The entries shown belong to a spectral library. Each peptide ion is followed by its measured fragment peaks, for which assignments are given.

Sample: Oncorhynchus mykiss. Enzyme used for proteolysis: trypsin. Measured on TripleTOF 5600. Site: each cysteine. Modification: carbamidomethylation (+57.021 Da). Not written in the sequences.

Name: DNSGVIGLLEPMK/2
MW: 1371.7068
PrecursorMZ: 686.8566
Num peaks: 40
213.087 27
217.135 27
228.144 27
229.116 46
230.079 27 b2
249.107 36
278.157 36 y2
279.095 27
300.115 27
329.103 36
333.188 27
339.110 27
357.112 27 b4-NH3
374.125 36 b4
375.214 36 y3
432.094 27
436.237 27
456.164 27 b5-NH3
473.211 27 b5
504.255 27 y4
544.218 27
557.255 32
615.346 36
617.341 28 y5
629.309 27
665.351 27
694.417 27
701.420 27
731.364 36
738.399 27 b8-H2O
739.391 36
758.433 34
787.435 73 y7
886.425 27
900.539 100 y8
917.517 27
939.458 27
999.604 27 y9
1026.612 27
1143.639 36 y11
Est. probability: 0.99

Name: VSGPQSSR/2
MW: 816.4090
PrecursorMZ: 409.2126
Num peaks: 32
226.118 7 b3-H2O
240.094 5
262.152 7 y2
279.138 3 y5-NH3^2+
283.137 4
284.868 4
287.652 14 y5^2+
316.161 10 y6^2+
336.874 4
349.183 21 y3
354.836 12
359.677 10 y7^2+
363.112 5
402.887 5
403.213 5
449.222 4
460.217 4 y4-NH3
470.263 3
477.241 12 y4
557.279 2
574.297 25 y5
578.251 3
614.282 3 y6-NH3
616.309 8
631.317 83 y6
700.349 5 y7-H2O
701.330 2 y7-NH3
703.346 8
718.349 100 y7
719.370 5
728.335 8
744.677 8
Est. probability: 0.99

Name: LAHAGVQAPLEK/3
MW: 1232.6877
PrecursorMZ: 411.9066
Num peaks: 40
209.105 11
211.140 10
243.649 11 y4^2+
258.141 11 y2-H2O
276.161 11 y2
280.141 9 int. AHA
283.675 8
322.190 12 b3
339.188 14 b7^2+
340.185 11 int. PLE
367.194 28
389.238 16 y3
406.225 9 p-NH3^3+
422.249 9 a5
436.228 11
450.246 23 b5
486.290 100 y4
512.300 33
513.317 9
519.282 9
521.323 11
521.325 15
549.312 39 b6
557.331 57 y5
561.266 12
566.349 15
568.246 25
595.280 9
607.330 13
608.330 16
612.347 14
625.378 14
668.358 10 y6-NH3
677.374 37 b7
685.382 12 y6
722.441 32
748.398 14 b8
785.420 10
1232.549 14
1233.736 56
Est. probability: 0.90

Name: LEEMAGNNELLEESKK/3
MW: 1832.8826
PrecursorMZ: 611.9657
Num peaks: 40
215.139 79 a2
222.082 9
231.096 12 int. EE-CO
243.131 73 b2
259.091 12 int. EE
261.094 17
355.069 23
357.069 19
362.252 16
372.122 21
372.177 26 b3
491.267 22
561.250 10
602.307 21 y10^2+
620.323 29 y5
728.254 15
731.868 41 y13^2+
733.417 57 y6
734.374 12
787.388 28 y14-H2O^2+
787.872 31 y14-NH3^2+
796.381 100 y14^2+
796.892 40
817.864 12
818.395 15
846.491 50 y7
860.889 17
861.410 14
975.531 30 y8
1054.519 10
1089.597 14
1203.611 14 y10
1222.628 69
1243.608 14 y11-NH3
1260.638 19
1260.643 40 y11
1261.680 14
1314.646 10 y12-NH3
1331.661 17
1331.676 40 y12
Est. probability: 0.99

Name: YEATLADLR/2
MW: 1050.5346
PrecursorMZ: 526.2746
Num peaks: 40
201.124 1
202.090 4
211.140 2
219.151 2
220.104 2
247.110 3
251.100 2
265.118 42 a2
268.174 2
271.176 5 y2-NH3
282.141 2
284.125 2
288.204 35 y2
293.113 34 b2
294.110 3
302.128 2
364.158 5
397.213 2
403.227 3 y3
465.184 2
474.265 15 y4
517.271 4 p-H2O^2+
532.250 2
550.286 1
570.330 2 y5-NH3
587.350 14 y5
632.329 2
644.356 2
657.329 1
688.397 28 y6
689.417 4
741.410 3
759.435 100 y7
760.449 13
804.446 2
870.478 5 y8-H2O
871.441 1 y8-NH3
881.480 2
885.469 2
888.485 28 y8
Est. probability: 0.99